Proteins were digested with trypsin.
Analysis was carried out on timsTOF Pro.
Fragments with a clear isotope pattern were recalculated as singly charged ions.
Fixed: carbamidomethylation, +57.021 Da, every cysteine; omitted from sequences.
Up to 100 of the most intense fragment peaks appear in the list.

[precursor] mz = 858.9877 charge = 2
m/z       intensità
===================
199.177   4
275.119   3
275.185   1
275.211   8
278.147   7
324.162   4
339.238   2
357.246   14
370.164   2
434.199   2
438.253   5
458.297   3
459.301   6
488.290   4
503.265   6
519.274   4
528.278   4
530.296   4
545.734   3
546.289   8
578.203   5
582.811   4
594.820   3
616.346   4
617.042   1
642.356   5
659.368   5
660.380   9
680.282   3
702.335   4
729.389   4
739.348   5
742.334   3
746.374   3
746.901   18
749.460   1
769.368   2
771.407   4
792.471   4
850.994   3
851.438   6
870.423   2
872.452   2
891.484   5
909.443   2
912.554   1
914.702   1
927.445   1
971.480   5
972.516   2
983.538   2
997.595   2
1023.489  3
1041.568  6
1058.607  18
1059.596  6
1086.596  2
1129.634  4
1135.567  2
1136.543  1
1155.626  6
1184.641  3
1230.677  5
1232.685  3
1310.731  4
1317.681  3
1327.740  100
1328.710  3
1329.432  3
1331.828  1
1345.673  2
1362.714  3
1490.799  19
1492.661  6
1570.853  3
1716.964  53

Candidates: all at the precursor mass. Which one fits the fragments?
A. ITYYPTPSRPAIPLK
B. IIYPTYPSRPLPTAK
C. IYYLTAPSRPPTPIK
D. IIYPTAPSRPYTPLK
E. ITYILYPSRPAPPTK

D.

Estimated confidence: very high, 99%
Matched peaks: 1327.74 -> y12, 1716.96 -> p, 1490.80 -> y13, 1058.61 -> y9, 357.25 -> y3, 1041.57 -> y9-NH3, 659.37 -> b6, 1230.68 -> y11, 199.18 -> a2, 1129.63 -> y10, 729.39 -> b13^2, 1310.73 -> y12-NH3, 1570.85 -> b14, 458.30 -> y4, 339.24 -> y3-H2O